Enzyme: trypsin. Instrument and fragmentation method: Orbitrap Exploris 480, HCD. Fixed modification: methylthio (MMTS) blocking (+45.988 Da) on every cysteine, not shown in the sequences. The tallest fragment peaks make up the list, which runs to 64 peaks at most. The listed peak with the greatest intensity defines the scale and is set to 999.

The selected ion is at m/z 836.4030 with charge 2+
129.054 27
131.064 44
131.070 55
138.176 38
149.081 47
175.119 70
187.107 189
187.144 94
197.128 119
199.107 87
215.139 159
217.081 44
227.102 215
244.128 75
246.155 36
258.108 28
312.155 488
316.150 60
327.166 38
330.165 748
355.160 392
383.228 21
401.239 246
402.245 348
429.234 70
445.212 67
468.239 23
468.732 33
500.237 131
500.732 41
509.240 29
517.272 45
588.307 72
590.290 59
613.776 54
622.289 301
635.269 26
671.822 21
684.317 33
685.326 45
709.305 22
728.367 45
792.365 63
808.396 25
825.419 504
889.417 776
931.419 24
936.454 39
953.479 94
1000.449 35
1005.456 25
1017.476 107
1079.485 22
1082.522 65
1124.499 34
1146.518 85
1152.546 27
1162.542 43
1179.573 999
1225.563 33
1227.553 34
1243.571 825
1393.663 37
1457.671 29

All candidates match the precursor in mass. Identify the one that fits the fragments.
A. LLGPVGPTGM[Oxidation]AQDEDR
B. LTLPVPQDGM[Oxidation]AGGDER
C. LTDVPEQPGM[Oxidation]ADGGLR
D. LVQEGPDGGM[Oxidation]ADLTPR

Answer: C (LTDVPEQPGM[Oxidation]ADGGLR).

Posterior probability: 0.99
Fragment assignments: y1 = 175.119 | a2 = 187.144 | b2-18 = 197.128 | int(PE-28) = 199.107 | b2 = 215.139 | int(TD) = 217.081 | int(PE) = 227.102 | int(EQ) = 258.108 | b3-18 = 312.155 | int(TDV) = 316.150 | b3 = 330.165 | int(PEQ) = 355.160 | a4 = 401.239 | y4 = 402.245 | b4 = 429.234 | y9^2+ = 445.212 | y10-17^2+ = 500.732 | y10^2+ = 509.240 | y5 = 517.272 | y6 = 588.307 | y12-64^2+ = 590.290 | y12-17^2+ = 613.776 | y12^2+ = 622.289 | y13^2+ = 671.822 | y8-64 = 728.367 | y8 = 792.365 | y9-64 = 825.419 | y9 = 889.417 | y10-64 = 953.479 | y10-17 = 1000.449 | y10 = 1017.476 | y11-64 = 1082.522 | y11 = 1146.518 | y12-64 = 1179.573 | y12-18 = 1225.563 | y12 = 1243.571 | y14-64 = 1393.663 | y14 = 1457.671